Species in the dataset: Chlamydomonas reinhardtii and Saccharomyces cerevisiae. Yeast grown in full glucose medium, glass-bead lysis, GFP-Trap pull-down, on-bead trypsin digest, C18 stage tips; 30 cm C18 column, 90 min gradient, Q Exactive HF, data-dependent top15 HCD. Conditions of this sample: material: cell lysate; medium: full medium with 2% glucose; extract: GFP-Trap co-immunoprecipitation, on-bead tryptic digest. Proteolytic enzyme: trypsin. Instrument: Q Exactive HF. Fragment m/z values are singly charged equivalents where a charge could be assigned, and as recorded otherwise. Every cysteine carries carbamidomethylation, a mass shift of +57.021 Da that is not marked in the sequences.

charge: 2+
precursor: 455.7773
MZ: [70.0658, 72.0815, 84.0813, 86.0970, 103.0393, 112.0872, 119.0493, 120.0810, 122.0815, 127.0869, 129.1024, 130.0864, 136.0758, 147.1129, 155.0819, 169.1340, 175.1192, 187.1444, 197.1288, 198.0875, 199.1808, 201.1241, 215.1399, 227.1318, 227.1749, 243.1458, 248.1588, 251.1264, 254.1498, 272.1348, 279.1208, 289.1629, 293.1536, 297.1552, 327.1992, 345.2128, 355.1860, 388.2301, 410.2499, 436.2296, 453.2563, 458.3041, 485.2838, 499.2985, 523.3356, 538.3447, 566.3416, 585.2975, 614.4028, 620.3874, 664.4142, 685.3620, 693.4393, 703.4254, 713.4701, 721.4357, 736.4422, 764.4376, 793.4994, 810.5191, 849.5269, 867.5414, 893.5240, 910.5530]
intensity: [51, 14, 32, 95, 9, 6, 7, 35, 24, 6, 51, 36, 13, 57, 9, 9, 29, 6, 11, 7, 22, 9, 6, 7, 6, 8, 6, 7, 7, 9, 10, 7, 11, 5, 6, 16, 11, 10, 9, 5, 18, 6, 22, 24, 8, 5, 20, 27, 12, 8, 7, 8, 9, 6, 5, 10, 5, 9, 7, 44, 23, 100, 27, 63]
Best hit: (+43.01)-GPVRLPTK
Confidence: 0.90
PTMs: carbamylation on the N-terminus
Formula: C40H71N13O11
Calculated monoisotopic mass: 909.5396 Da
Share of listed intensity explained: 45%
Backbone bonds with an ion: 7 of 7
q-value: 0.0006
Protein's organism: Saccharomyces cerevisiae
Precursor neutral mass: 909.540 Da
Fragment annotation: 86.0970: imm(L/I) | 147.1129: y1 | 129.1024: y1-H2O | 70.0658: imm(P) | 810.5191: y7 | 130.0864: y1-NH3 | 84.0813: imm(K-NH3) | 566.3416: b5 | 453.2563: b4 | 345.2128: y3 | 72.0815: imm(V) | 614.4028: y5 | 764.4376: b7 | 227.1318: b4++ | 198.0875: b2 | 664.4142: int. PVRLPT | 793.4994: y7-NH3 | 112.0872: imm(R-NH3) | 248.1588: y2 | 327.1992: y3-H2O | 736.4422: a7 | 436.2296: b4-NH3 | 538.3447: a5 | 713.4701: y6 | 297.1552: b3